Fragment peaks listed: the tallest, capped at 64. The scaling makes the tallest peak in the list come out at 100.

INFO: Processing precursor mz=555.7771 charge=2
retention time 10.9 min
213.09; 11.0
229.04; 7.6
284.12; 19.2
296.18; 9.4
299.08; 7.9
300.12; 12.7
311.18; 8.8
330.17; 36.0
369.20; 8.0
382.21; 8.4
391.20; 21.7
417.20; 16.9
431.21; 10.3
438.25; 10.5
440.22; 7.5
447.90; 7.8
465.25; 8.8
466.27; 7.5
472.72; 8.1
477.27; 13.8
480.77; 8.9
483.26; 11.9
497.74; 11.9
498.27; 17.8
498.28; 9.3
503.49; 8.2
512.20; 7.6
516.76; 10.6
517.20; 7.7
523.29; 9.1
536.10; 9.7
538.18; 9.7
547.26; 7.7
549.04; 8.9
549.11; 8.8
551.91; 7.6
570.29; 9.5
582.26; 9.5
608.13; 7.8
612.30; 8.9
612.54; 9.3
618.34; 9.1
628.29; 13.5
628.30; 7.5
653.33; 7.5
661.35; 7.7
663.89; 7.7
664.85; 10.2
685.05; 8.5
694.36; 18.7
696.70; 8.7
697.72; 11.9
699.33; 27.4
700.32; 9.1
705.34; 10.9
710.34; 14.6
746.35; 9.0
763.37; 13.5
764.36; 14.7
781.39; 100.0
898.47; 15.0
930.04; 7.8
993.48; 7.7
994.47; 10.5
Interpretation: DPAKAPNSPDV - 0.99
Mods: none; Matched intensity: 48%; Bonds covered: 8 of 10; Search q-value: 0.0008; Protein: Argininosuccinate synthase (Ass1, P16460); Protein positions: 212-222; Taxon: Mus musculus; Order not shown by the fragments: P6-N7, P9-D10
Peaks accounted for: 213.09 b2 | 284.12 b3 | 300.12 int. SPD | 330.17 y3 | 391.20 b8(2+) | 417.20 y4 | 431.21 b9-NH3(2+) | 465.25 b5-H2O | 483.26 b5 | 498.27 y10(2+) | 547.26 p-NH3(2+) | 628.29 y6 | 694.36 b7 | 699.33 y7 | 763.37 b8-H2O | 764.36 b8-NH3 | 781.39 b8 | 898.47 y9 | 993.48 b10

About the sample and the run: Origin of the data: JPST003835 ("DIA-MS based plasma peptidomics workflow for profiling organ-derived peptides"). Organism(s): Mus musculus. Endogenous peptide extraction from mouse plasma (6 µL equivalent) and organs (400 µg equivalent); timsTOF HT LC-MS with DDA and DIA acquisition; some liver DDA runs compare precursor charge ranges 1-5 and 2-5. Experimental condition: material: liver; extract: endogenous peptide extract. Prep note: protease digestion skipped. Analysis was carried out on timsTOF HT.